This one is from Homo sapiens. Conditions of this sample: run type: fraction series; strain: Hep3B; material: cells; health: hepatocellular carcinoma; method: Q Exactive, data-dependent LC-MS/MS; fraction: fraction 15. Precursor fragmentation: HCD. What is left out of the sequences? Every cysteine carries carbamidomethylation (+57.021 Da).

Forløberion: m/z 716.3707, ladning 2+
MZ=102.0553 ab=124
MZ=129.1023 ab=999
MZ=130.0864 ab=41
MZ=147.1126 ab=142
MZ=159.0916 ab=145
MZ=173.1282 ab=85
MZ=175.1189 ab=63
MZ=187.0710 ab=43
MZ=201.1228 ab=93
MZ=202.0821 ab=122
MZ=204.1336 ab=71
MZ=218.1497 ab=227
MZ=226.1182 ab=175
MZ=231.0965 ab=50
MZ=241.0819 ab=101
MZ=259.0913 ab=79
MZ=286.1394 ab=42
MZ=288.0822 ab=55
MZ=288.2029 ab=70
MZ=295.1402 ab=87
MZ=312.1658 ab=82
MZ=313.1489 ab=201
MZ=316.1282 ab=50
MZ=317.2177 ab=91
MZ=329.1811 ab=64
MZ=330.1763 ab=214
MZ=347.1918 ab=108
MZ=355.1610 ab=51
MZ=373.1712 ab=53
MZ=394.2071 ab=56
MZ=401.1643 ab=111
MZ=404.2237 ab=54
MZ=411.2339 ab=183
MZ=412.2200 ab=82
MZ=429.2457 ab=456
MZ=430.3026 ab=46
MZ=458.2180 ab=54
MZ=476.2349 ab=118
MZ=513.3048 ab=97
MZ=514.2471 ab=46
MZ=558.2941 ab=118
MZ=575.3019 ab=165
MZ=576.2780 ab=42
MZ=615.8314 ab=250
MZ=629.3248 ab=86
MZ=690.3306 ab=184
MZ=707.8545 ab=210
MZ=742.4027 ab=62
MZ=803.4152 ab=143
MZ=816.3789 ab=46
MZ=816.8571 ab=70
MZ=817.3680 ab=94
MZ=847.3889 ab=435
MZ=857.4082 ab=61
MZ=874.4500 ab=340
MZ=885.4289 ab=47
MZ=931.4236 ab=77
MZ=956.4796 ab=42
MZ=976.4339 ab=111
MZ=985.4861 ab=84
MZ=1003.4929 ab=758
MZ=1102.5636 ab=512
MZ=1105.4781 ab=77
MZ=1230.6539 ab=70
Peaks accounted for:
- immonium E, 102.0553
- y1-18, 129.1023
- y1-17, 130.0864
- y1, 147.1126
- y2-17, 201.1228
- b2, 202.0821
- y2, 218.1497
- internal-EE-28, 231.0965
- internal-EE-18, 241.0819
- internal-EE, 259.0913
- b3-18, 312.1658
- b3-17, 313.1489
- y3-18, 329.1811
- b3, 330.1763
- y3, 347.1918
- b4-18, 411.2339
- b4-17, 412.2200
- b4, 429.2457
- y4, 476.2349
- y5, 575.3019
- y11^2+, 615.8314
- b6, 629.3248
- y6, 690.3306
- p-17^2+, 707.8545
- b7, 742.4027
- y7, 803.4152
- y8, 874.4500
- y9-18, 985.4861
- y9, 1003.4929
- y10, 1102.5636
- y11, 1230.6539
Likeliest peptide: SNKVEAIDVEEAK [secure, 99%]
Elemental formula: C60H102N16O24
Precursor error: +1.1 ppm
Matched intensity: 70%
Protein: DNA replication licensing factor MCM4 (MCM4, P33991)
Taxon: Homo sapiens
Order not fixed by the main ion series: S1-N2